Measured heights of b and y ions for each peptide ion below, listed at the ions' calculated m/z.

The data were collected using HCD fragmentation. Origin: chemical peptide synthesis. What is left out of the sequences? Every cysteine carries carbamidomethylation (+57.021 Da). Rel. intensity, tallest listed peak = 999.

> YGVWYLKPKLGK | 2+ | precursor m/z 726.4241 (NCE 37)
147.11 83 y1
204.13 225 y2
221.09 529 b2
317.22 271 y3
320.16 173 b3
445.31 87 y4
473.81 43 y8 2+
506.24 122 b4
542.37 999 y5
566.85 75 y9 2+
568.32 10 b9 2+
616.38 9 y10 2+
644.89 10 y11 2+
669.30 58 b5
670.46 256 y6
782.39 17 b6
783.55 226 y7
946.61 264 y8
1132.69 112 y9
1248.71 10 b10
1288.78 10 y11
1305.74 10 b11

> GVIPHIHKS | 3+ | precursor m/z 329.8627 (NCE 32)
106.05 101 y1
157.10 256 b2
234.14 432 y2
311.18 499 y5 2+
359.70 844 y6 2+
371.20 999 y3
484.29 320 y4
621.35 344 y5
718.40 263 y6

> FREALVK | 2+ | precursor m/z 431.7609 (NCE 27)
147.11 761 y1
246.18 201 y2
252.63 19 b4 2+
304.18 27 b2
309.17 32 b5 2+
358.23 7 y6 2+
358.71 5 b6 2+
359.27 15 y3
430.30 30 y4
433.22 39 b3
504.26 167 b4
559.34 31 y5
617.34 999 b5
715.45 3 y6
716.41 819 b6

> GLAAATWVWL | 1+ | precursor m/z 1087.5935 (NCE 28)
242.15 262 b3
313.19 999 b4
318.18 480 y2
384.22 688 b5
485.27 621 b6
671.35 936 b7
770.42 807 b8

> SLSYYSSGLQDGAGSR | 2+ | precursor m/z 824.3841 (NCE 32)
175.12 187 y1
201.12 371 b2
288.16 207 b3
319.17 182 y3
390.21 57 y4
447.23 458 y5
562.26 177 y6
614.28 53 b5
690.32 242 y7
803.40 168 y8
860.42 344 y9
947.45 455 y10
1034.49 999 y11
1197.55 549 y12
1360.61 102 y13
1447.64 168 y14

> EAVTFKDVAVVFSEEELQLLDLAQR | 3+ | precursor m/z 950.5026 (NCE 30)
175.12 324 y1
201.09 121 b2
300.16 99 b3
303.18 420 y2
374.21 662 y3
401.20 52 b4
481.25 62 b9 2+
487.30 696 y4
530.79 134 b10 2+
535.32 13 y9 2+
548.27 48 b5
580.32 147 b11 2+
602.33 999 y5
653.86 51 b12 2+
664.36 17 y11 2+
676.37 26 b6
697.37 33 b13 2+
715.41 893 y6
791.39 77 b7
826.41 20 b15 2+
828.49 639 y7
890.46 137 b8
890.94 32 b16 2+
956.55 481 y8
961.50 197 b9
1060.57 374 b10
1069.64 224 y9
1159.64 253 b11
1306.70 114 b12
1327.72 95 y11
1456.76 30 y12
1543.80 44 y13
1690.86 20 y14